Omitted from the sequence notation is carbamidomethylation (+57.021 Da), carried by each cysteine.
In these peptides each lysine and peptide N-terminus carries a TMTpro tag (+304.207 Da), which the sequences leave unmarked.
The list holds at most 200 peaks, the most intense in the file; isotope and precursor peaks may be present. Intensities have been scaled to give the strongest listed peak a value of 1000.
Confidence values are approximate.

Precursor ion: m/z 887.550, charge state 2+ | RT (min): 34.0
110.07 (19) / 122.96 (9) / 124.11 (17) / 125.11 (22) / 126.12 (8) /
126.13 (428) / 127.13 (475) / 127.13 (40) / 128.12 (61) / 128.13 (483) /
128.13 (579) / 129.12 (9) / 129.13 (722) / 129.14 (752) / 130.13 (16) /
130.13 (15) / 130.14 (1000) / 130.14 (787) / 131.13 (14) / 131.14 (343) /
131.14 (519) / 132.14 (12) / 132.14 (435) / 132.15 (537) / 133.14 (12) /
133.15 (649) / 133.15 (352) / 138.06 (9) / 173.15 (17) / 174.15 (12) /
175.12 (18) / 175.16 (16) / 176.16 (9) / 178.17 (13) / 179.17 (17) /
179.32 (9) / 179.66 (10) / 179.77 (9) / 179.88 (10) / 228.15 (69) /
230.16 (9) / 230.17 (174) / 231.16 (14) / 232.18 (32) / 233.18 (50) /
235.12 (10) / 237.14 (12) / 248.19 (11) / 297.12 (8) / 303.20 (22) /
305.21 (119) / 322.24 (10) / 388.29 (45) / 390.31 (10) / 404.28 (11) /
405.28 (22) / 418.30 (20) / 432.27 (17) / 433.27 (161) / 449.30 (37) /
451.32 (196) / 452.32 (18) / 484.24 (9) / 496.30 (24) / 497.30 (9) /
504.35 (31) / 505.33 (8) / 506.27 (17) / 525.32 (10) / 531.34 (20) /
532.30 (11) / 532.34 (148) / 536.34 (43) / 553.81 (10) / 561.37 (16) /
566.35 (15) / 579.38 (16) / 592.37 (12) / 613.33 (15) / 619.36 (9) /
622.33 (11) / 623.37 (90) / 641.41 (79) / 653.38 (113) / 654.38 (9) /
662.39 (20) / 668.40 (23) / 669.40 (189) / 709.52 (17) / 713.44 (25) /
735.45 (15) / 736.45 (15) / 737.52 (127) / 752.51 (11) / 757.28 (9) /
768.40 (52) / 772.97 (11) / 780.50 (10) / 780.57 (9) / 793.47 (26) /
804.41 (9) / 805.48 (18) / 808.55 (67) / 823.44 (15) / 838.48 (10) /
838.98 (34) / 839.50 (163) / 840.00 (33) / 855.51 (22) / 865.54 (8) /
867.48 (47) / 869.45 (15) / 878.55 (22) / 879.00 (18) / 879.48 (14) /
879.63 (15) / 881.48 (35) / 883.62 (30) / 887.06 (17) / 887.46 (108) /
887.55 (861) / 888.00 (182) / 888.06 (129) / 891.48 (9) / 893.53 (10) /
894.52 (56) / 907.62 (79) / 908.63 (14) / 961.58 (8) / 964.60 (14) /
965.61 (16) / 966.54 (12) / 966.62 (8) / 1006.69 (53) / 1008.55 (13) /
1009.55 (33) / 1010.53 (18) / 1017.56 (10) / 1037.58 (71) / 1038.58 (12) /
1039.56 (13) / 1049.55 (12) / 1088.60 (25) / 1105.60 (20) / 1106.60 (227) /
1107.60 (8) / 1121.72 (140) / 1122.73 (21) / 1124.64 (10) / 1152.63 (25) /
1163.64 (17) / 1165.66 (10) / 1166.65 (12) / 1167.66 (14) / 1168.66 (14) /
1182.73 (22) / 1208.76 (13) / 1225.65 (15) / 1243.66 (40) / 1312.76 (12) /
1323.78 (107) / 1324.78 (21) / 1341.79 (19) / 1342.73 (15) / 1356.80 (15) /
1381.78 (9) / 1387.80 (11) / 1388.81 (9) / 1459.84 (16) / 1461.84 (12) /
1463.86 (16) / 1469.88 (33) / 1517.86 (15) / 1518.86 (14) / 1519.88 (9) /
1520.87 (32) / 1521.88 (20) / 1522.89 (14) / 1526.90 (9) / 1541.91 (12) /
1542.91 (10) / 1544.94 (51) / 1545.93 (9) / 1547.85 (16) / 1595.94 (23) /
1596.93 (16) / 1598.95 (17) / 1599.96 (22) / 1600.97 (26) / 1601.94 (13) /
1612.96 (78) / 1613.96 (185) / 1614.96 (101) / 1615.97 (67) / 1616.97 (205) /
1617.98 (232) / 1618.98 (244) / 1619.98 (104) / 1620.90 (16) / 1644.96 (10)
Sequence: KAVVDSDK
Confidence in the match: 0.99
Formula: C60[13C]21H139N13[15N]6O23; Theoretical neutral mass: 1773.0818 Da; Bond coverage: 7 of 7; Protein match: Probable ATP-dependent RNA helicase DDX46 (DDX46, Q7L014); Location: 272-279; Taxon: Homo sapiens; Observed mass: 1773.085 Da; Order taken from the database: none
Marked peaks: 126.12 reporter, 126.13 reporter, 127.13 reporter, 127.13 reporter, 128.13 reporter, 128.13 reporter, 129.13 reporter, 129.14 reporter, 130.13 reporter, 130.13 reporter, 130.14 reporter, 130.14 reporter, 131.13 reporter, 131.14 reporter, 131.14 reporter, 132.14 reporter, 132.14 reporter, 132.15 reporter, 133.14 reporter, 133.15 reporter, 133.15 reporter, 305.21 cleaved tag, 451.32 y1, 452.32 y1 13C, 561.37 b5++, 566.35 y2, 653.38 y3, 654.38 y3 13C, 662.39 b7++, 709.52 a1, 737.52 b1, 768.40 y4, 780.57 a2, 808.55 b2, 867.48 y5, 878.55 prec-H2O++, 879.63 a3, 887.55 prec++, 888.06 prec++ 13C, 907.62 b3, 908.63 b3 13C, 966.54 y6, 1006.69 b4, 1037.58 y7, 1038.58 y7 13C, 1121.72 b5, 1122.73 b5 13C, 1208.76 b6, 1323.78 b7, 1324.78 b7 13C

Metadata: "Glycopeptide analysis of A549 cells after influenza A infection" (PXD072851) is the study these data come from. Cells lysed in strong lysis buffer, trypsin digestion, TMT labelling, glycopeptide enrichment with phenylboronic acid beads (glyco proteome), off-line pre-fractionation, nano-LC-MS/MS on Orbitrap (Q Exactive Plus / Exploris 480). Cleaved with trypsin. Fragmentation was done with HCD.